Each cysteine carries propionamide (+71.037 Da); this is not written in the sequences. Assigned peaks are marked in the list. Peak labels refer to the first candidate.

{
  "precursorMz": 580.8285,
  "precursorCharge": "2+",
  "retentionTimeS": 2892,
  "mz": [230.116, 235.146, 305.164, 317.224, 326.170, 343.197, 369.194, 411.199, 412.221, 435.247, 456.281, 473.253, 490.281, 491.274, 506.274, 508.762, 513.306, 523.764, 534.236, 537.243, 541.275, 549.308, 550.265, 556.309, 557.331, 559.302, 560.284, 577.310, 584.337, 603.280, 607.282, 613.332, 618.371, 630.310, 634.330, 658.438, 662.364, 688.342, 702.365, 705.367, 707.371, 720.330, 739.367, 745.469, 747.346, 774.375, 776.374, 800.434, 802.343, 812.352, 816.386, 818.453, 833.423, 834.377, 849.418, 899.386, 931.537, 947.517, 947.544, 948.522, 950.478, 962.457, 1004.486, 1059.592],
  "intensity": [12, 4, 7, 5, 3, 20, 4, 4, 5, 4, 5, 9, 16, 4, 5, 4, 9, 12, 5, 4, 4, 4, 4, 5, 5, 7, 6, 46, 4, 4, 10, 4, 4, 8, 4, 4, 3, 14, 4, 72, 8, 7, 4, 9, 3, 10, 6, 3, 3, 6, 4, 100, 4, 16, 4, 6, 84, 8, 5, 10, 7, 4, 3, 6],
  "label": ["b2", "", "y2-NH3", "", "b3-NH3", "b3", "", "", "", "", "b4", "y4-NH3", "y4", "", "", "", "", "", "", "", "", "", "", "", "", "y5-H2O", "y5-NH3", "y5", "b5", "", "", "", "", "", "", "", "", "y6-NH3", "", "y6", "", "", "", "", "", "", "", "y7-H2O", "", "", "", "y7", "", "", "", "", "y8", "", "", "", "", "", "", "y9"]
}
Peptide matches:
#1 TQILQSPAFR (prob. 0.99)
Formula: C52H85N15O15; Precursor mass error: +6.4 ppm; Precursor neutral mass: 1159.642 Da; Termini: one end was not made by the enzyme; Residues whose order the peaks leave open: P7-R10

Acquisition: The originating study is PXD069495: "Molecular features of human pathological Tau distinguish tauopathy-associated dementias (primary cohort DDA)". The sample under study is from Homo sapiens. Recorded for this sample: material: cerebral cortex; clinical group: Alzheimer disease; extract: sarkosyl-insoluble fraction. Protein cleavage by trypsin. The data come from timsTOF Pro.